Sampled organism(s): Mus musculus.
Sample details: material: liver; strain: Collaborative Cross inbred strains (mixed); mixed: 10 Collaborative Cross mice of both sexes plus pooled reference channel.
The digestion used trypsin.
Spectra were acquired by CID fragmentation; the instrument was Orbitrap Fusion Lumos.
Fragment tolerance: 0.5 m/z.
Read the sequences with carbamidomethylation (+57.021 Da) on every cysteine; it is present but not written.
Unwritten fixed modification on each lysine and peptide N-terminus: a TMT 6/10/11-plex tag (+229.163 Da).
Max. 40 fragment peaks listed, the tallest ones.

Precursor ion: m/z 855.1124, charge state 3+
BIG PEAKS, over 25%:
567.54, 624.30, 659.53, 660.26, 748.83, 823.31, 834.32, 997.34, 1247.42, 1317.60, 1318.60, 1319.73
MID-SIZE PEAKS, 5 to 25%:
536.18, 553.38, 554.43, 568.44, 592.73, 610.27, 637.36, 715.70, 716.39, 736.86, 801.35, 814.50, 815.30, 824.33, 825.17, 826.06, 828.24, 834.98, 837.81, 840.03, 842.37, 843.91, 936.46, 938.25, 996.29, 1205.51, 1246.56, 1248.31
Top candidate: EM[Oxidation]NSAFAHLPQGVLWTCK
Estimated confidence: 0.90
Chemical formula: C109[13C]8H181N27[15N]2O31S2
Calculated monoisotopic mass: 2562.3129 Da
Precursor error: +1.0 ppm
Matched intensity: 39%
Bonds covered: 7 of 17
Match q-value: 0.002
Precursor neutral mass: 2562.315 Da
Fragment annotation:
mz,ion
567.54,b8++
624.30,b9++
659.53,y9++
1317.60,y9
823.31,y4
536.18,y2
1246.56,b9
996.29,b7
814.50,b13++
936.46,y5
716.39,y10++
824.33,y4 isotope
637.36,y3